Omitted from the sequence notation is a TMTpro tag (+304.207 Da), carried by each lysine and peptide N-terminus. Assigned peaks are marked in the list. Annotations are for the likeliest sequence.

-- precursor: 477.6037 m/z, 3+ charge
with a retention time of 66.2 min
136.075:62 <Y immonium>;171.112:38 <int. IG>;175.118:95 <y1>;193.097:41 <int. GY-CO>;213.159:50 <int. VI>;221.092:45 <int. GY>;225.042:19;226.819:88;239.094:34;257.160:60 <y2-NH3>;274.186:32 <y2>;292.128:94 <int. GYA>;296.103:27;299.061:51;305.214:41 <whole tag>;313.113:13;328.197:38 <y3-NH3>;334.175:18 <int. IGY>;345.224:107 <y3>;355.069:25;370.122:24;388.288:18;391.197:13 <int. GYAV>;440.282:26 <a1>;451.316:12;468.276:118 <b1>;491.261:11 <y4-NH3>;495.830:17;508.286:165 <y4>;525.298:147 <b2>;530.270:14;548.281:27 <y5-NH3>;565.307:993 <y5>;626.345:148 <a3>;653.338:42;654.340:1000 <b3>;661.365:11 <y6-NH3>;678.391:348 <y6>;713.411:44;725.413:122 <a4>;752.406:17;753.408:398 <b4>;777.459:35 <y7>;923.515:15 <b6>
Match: YGEVIGYAVR [almost certain]
Modifications: only the fixed ones
Chemical formula: C60[13C]7H104N14[15N]2O18
Intensity explained: 91%
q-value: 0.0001

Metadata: The sample was digested using trypsin. Acquisition instrument: Orbitrap Fusion Lumos.